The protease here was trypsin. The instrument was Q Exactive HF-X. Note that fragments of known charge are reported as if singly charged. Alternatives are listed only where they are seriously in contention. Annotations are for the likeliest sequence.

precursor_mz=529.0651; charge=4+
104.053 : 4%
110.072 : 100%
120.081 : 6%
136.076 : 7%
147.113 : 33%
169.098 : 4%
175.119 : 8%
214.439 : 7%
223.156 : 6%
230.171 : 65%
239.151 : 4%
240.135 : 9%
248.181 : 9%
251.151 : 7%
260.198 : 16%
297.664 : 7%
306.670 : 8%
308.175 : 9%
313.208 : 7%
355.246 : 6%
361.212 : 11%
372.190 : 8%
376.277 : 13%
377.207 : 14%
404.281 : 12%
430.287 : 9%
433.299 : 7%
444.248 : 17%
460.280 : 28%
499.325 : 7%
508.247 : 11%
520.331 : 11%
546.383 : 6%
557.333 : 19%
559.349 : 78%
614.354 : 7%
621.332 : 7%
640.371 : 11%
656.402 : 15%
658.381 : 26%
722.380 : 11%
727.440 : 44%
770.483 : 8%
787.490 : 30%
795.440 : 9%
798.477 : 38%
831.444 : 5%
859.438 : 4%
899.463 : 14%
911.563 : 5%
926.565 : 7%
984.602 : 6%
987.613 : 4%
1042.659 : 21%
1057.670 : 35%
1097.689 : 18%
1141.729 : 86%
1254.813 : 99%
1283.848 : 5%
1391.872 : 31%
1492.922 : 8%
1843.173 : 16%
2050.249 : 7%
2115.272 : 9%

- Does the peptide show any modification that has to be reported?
  Yes, record a TMT 6/10/11-plex tag on the N-terminus, oxidation on M1 and a TMT 6/10/11-plex tag on K15.

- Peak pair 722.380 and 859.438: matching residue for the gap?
  A residue mass of 137.059, that of histidine (H), matches the observed gap of 137.058.

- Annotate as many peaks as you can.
  376.277 y1
520.331 y3
787.490 y6
1042.659 y8
1141.729 y9
1254.813 y10
1391.872 y11
1492.922 y12
377.207 b1
508.247 b2
621.332 b3
722.380 b4
859.438 b5
926.565 y7-NH3
444.248 b2-CH4SO
557.333 b3-CH4SO
658.381 b4-CH4SO
795.440 b5-CH4SO
831.444 a5
355.246 internal VVR
104.053 M immonium
110.072 H immonium
230.171 cleaved tag

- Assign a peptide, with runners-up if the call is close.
  [TMT6plex]-M[Oxidation]MLTHLVVRPGLGSK[TMT6plex]
Est. probability: 0.90
Other possibilities: [TMT6plex]-MM[Oxidation]LTHLVVRPGLGSK[TMT6plex], probability 0.10
Localization is not certain.

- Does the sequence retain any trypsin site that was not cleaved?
  No.

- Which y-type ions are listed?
  y1, y3, y6, y8, y9, y10, y11 and y12.

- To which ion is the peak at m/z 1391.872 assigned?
  For m/z 1391.872, the assignment is y11: the last 11 residues (HLVVRPGLGSK), charge 1+.